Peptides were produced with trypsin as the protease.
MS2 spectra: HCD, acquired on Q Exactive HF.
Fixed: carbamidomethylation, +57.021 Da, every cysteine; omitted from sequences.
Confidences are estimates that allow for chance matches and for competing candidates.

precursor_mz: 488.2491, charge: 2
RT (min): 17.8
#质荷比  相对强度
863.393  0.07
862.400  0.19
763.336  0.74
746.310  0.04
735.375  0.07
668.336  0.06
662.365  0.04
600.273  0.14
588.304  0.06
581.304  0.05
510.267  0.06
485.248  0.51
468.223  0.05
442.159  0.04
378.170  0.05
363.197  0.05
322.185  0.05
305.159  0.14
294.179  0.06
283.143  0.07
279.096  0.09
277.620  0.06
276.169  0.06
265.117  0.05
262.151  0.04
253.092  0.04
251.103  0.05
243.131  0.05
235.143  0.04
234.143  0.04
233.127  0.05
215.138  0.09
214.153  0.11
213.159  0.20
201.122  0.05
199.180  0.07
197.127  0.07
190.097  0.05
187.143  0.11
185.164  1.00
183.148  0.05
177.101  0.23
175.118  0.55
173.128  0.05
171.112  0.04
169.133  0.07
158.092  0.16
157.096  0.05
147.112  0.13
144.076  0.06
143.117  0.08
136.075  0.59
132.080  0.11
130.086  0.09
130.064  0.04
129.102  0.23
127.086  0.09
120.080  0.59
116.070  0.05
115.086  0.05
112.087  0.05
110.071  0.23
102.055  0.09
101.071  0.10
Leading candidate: IVYDYFR (99%)
PTMs: none | Formula: C48H66N10O12 | Calculated monoisotopic mass: 974.4862 Da | Precursor error: -2.6 ppm | Bond coverage: 6 of 6 | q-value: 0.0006 | Observed mass: 974.484 Da | Stretches of unproven order: none
Annotated peaks: 112.087 is imm R-NH3, 120.080 is imm F, 136.075 is imm Y, 158.092 is y_1-NH3, 175.118 is y_1, 185.164 is a_2, 213.159 is b_2, 251.103 is internal-YD-CO, 279.096 is internal-YD, 305.159 is y_2-NH3, 322.185 is y_2, 442.159 is internal-YDY, 468.223 is y_3-NH3, 485.248 is y_3, 600.273 is y_4, 746.310 is y_5-NH3, 763.336 is y_5, 862.400 is y_6